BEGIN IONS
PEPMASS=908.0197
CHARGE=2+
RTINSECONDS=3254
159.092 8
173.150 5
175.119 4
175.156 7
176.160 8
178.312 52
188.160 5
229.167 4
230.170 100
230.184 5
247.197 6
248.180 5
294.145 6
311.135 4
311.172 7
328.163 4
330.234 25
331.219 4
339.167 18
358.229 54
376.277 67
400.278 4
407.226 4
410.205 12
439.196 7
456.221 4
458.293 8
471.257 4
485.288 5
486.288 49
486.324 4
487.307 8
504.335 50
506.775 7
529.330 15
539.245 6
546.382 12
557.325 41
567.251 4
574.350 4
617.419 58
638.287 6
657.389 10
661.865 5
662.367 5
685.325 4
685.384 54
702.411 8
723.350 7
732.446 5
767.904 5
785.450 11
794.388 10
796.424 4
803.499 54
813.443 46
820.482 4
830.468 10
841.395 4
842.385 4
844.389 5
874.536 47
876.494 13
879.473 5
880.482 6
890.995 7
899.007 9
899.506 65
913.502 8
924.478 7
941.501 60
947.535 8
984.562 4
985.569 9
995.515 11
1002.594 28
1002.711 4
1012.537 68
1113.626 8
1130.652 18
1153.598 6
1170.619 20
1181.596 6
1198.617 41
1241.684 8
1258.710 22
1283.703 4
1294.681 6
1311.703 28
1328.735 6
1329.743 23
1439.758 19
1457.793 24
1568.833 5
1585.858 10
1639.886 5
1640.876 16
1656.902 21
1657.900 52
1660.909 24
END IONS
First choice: [TMT6plex]-QQAQQQAWLQK[TMT6plex] - 0.99
Mods: a TMT 6/10/11-plex tag on the N-terminus and a TMT 6/10/11-plex tag on K11
Monoisotopic mass: 1814.0205 Da
Mass error: +2.4 ppm
Share of listed intensity explained: 70%
Bond coverage: 10 of 10
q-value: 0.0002
Order taken from the database: none
Peak labels: {"376.277": "y1 +K[TMT6plex]", "504.335": "y2 +Q", "617.419": "y3 +L", "803.499": "y4 +W", "874.536": "y5 +A", "1002.594": "y6 +Q", "1130.652": "y7 +Q", "1258.710": "y8 +Q", "1329.743": "y9 +A", "358.229": "b1 +[TMT6plex]-Q", "486.288": "b2 +Q", "557.325": "b3 +A", "685.384": "b4 +Q", "813.443": "b5 +Q", "941.501": "b6 +Q", "1012.537": "b7 +A", "1198.617": "b8 +W", "1311.703": "b9 +L", "1439.758": "b10 +Q", "486.324": "y2-H2O", "487.307": "y2-NH3", "985.569": "y6-NH3", "1113.626": "y7-NH3", "1241.684": "y8-NH3", "924.478": "b6-NH3", "995.515": "b7-NH3", "1181.596": "b8-NH3", "1294.681": "b9-NH3", "330.234": "a1", "458.293": "a2", "529.330": "a3", "657.389": "a4", "785.450": "a5", "913.502": "a6", "1170.619": "a8", "1283.703": "a9", "899.007": "precursor-H2O^2", "899.506": "precursor-NH3^2", "328.163": "internal QAQ", "456.221": "internal QAQQ", "159.092": "imm(W)", "230.170": "cleaved tag"}

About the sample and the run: Sampled organism(s): Arabidopsis thaliana. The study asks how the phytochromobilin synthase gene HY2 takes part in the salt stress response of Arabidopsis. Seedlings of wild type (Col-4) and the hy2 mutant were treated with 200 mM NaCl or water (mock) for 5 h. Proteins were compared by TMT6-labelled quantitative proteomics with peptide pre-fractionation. Conditions of this sample: strain: Col-4; material: seedlings; genotype: wild type; medium: half-strength Murashige and Skoog, 1% sucrose, agar; fraction: 5. Proteins were cut into peptides with trypsin. Peptides were fragmented with HCD and the spectra were recorded on Orbitrap Fusion Lumos.